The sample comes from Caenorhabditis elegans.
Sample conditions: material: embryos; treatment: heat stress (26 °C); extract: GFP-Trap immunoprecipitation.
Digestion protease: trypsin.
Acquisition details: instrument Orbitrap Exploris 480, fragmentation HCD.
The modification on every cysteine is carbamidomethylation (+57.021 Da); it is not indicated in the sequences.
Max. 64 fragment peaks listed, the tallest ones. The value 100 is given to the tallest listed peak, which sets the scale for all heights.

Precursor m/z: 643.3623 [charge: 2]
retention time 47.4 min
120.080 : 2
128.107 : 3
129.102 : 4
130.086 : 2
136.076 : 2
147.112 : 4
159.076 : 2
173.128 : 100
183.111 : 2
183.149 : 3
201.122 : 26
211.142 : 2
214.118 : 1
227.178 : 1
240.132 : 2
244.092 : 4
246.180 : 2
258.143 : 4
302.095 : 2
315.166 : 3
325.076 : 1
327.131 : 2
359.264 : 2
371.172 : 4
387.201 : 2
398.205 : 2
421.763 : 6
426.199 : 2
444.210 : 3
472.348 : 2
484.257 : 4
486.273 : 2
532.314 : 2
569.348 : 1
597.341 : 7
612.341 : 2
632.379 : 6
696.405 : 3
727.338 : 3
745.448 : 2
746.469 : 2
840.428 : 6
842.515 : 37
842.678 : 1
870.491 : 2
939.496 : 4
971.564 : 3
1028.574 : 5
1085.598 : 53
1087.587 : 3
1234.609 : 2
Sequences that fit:
- TVGGEPICLLVK	0.99
Modifications: only the fixed ones; Molecular formula: C57H100N14O17S; Theoretical neutral mass: 1284.7112 Da; Matched intensity: 86%; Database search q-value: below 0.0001; Protein: AP-3 complex subunit delta (apd-3, O16637); Residues: 1208-1219; Species: Caenorhabditis elegans; Observed mass: 1284.710 Da; Stretches of unproven order: T1-V2, P6-I7
Identified fragments: 147.112 is y1, 246.180 is y2, 359.264 is y3, 472.348 is y4, 632.379 is y5, 842.515 is y7, 421.763 is y7²⁺, 971.564 is y8, 1028.574 is y9, 1085.598 is y10, 201.122 is b2, 258.143 is b3, 315.166 is b4, 444.210 is b5, 129.102 is y1-H2O, 130.086 is y1-NH3, 183.111 is b2-H2O, 240.132 is b3-H2O, 426.199 is b5-H2O, 173.128 is a2, 183.149 is PI-CO internal, 211.142 is PI internal, 214.118 is VGG internal, 244.092 is GGE internal, 371.172 is PIC internal, 484.257 is PICL internal, 486.273 is CLLV internal, 597.341 is PICLL internal, 696.405 is PICLLV internal